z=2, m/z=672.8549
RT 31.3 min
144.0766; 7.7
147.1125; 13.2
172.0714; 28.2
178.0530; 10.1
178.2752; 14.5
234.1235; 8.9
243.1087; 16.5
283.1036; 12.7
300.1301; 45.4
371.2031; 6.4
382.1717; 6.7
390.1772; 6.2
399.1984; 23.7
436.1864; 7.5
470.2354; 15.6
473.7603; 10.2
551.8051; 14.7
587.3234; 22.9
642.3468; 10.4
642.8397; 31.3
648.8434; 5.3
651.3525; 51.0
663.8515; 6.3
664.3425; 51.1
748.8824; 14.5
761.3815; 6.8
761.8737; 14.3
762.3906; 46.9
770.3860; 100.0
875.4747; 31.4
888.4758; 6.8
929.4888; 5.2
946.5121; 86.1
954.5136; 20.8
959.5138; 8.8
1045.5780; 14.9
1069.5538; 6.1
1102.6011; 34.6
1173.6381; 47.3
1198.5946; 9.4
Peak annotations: 147.1125 is y1 | 436.1864 is y3 | 762.3906 is y6 | 875.4747 is y7 | 946.5121 is y8 | 473.7603 is y8^2+ | 1045.5780 is y9 | 1102.6011 is y10 | 551.8051 is y10^2+ | 1173.6381 is y11 | 587.3234 is y11^2+ | 172.0714 is b1 | 243.1087 is b2 | 300.1301 is b3 | 399.1984 is b4 | 470.2354 is b5 | 1069.5538 is b10 | 1198.5946 is b11 | 929.4888 is y8-17 | 283.1036 is b3-17 | 382.1717 is b4-17 | 144.0766 is a1 | 371.2031 is a4 | 663.8515 is precursor-18^2+ | 664.3425 is precursor-17^2+
Sequence: [Carbamyl]-QAGVAIGRLC[Carbamidomethyl]EK, 0.90
Modifications: carbamylation on the N-terminus and carbamidomethylation on C10; Precursor error: -2.0 ppm; Intensity explained: 65%; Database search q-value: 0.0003; Protein match: PHD finger-like domain-containing protein 5A (PHF5A, Q7RTV0); Location: 14-25; Precursor neutral mass: 1343.695 Da; Residues the ladder does not order: G7-L9

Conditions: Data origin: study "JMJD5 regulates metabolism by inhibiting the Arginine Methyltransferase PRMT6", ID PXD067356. The study covers Homo sapiens and Mus musculus. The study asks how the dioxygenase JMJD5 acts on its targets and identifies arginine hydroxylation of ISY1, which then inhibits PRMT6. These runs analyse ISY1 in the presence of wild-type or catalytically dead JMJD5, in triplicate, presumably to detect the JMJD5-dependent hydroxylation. Recorded for this sample: genotype: JMJD5 catalytically dead mutant. Proteins were digested with trypsin. Fragmentation: HCD; instrument: Orbitrap Fusion Lumos.